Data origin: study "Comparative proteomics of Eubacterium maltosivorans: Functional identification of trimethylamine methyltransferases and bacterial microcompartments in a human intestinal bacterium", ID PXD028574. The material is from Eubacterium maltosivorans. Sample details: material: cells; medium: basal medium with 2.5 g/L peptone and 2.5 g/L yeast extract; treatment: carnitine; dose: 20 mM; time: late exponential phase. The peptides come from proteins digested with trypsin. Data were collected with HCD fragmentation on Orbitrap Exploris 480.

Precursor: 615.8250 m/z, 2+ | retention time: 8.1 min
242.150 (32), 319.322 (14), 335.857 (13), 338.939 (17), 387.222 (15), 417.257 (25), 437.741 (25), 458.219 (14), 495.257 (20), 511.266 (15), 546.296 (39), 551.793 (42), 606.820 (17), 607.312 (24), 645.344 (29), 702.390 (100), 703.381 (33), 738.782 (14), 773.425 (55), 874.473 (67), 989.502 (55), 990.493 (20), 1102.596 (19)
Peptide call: GALDTAGVENRK [0.99]
Modifications: none; Molecular formula: C50H87N17O19; Calculated mass: 1229.6364 Da; Explained intensity: 78%; Bond coverage: 7 of 11; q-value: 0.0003; From protein: Small ribosomal subunit protein uS12 (rpsL, A0A4P9CAM2); Position in protein: 100-111
Marked peaks: [(242.150, "b3"), (387.222, "y7++"), (417.257, "y3"), (437.741, "y8++"), (458.219, "b5"), (495.257, "y9++"), (546.296, "y4"), (551.793, "y10++"), (606.820, "p-H2O++"), (607.312, "p-NH3++"), (702.390, "y6"), (773.425, "y7"), (874.473, "y8"), (989.502, "y9"), (1102.596, "y10")]